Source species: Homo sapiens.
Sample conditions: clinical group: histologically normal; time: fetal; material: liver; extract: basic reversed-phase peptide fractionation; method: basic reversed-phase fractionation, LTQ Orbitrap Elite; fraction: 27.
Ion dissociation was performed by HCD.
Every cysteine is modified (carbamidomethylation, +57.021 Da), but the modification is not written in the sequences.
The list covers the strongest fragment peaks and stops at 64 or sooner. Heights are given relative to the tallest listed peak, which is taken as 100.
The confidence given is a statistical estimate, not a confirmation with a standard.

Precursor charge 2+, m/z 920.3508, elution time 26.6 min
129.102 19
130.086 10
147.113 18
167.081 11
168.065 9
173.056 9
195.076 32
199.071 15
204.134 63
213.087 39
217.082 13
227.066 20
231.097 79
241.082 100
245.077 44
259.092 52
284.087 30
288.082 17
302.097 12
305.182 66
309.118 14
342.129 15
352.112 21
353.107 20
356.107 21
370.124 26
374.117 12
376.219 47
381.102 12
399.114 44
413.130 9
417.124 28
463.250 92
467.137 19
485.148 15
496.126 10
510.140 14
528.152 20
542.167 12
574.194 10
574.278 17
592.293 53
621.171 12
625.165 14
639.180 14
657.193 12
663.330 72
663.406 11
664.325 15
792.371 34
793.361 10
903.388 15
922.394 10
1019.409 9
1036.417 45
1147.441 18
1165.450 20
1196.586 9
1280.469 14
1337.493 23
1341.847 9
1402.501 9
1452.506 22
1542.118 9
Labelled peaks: 147.113 is y1 | 204.134 is y2 | 305.182 is y3 | 376.219 is y4 | 463.250 is y5 | 592.293 is y6 | 663.330 is y7 | 792.371 is y8 | 259.092 is b2 | 129.102 is y1-H2O | 130.086 is y1-NH3 | 574.278 is y6-H2O | 1019.409 is y10-NH3 | 241.082 is b2-H2O | 370.124 is b3-H2O | 485.148 is b4-H2O | 542.167 is b5-H2O | 657.193 is b6-H2O | 231.097 is a2 | 173.056 is internal-DG | 199.071 is internal-ES-H2O | 217.082 is internal-ES | 227.066 is internal-ED-H2O | 245.077 is internal-ED | 284.087 is internal-EDG-H2O | 288.082 is internal-DGD | 302.097 is internal-EDG | 356.107 is internal-EED-H2O | 374.117 is internal-EED | 417.124 is internal-EDGD
Candidate: EEEDGDEDEEAESATGK (confident, 99%)
Modifications: none | Calculated mass: 1838.6814 Da | Error: +3.1 ppm | From protein: Prothymosin alpha (PTMA, P06454) | Residues: 73-89 | Species: Homo sapiens | Neutral mass: 1838.687 Da